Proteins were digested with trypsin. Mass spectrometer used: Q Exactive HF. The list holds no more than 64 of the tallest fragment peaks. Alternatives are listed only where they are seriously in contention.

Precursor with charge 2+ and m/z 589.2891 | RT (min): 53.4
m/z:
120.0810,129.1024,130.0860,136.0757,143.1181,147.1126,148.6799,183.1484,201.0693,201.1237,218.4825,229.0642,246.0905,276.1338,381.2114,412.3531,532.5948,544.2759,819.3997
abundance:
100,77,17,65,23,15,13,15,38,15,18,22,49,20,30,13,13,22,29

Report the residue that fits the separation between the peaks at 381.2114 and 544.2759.
Gap of 163.0645 observed, consistent with residue mass 163.0633 for tyrosine (Y).

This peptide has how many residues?
The peptide is 10 residues long.

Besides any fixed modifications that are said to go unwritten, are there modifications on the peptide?
Nope.

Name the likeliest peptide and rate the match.
MNLGFAYYAK (99%)

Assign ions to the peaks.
[(120.0810, "imm. F"), (129.1024, "y1-H2O"), (130.0860, "y1-NH3"), (136.0757, "imm. Y"), (147.1126, "y1"), (201.1237, "y2-NH3"), (229.0642, "b2-NH3"), (246.0905, "b2"), (276.1338, "internal-GFA"), (381.2114, "y3"), (544.2759, "y4"), (819.3997, "y7")]

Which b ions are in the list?
b2.

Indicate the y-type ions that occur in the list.
y1, y3, y4 and y7.

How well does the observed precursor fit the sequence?
The m/z calculates to 589.2892, so the error is -0.1 ppm.

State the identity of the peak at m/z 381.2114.
The peak at m/z 381.2114 is assigned to y3, which represents the last 3 residues (YAK), charge 1+.